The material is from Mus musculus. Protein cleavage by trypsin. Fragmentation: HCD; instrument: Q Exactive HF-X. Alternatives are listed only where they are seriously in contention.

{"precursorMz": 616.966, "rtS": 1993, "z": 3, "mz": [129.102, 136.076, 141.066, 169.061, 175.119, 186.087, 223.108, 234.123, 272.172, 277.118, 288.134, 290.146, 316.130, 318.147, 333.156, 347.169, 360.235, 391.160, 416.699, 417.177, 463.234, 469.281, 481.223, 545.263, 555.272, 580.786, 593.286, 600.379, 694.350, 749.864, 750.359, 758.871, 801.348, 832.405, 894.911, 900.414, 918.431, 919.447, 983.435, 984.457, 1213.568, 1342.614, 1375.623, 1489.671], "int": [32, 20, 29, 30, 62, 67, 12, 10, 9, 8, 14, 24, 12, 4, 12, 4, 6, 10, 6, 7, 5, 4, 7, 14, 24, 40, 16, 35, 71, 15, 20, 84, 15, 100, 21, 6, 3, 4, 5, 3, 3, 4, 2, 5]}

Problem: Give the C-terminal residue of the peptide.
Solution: Arginine (R).

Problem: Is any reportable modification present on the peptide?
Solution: No reportable modification.

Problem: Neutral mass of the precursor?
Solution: From (m/z − 1.00728) × 3 we get 1847.876 Da.

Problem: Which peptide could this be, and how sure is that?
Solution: ANFENLAKEREQEDR [0.99]

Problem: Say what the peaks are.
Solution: [(175.12, "y1 +R"), (290.15, "y2 +D"), (416.70, "y6^2"), (481.22, "y7^2 +E"), (545.26, "y8^2 +K"), (580.79, "y9^2 +A"), (694.35, "y11^2 +NL"), (758.87, "y12^2 +E"), (555.27, "y13^3 +F"), (593.29, "y14^3 +N"), (186.09, "b2 +AN"), (333.16, "b3 +F"), (749.86, "y12-H2O^2"), (750.36, "y12-NH3^2"), (169.06, "b2-NH3"), (316.13, "b3-NH3"), (277.12, "FE internal"), (391.16, "NFE internal")]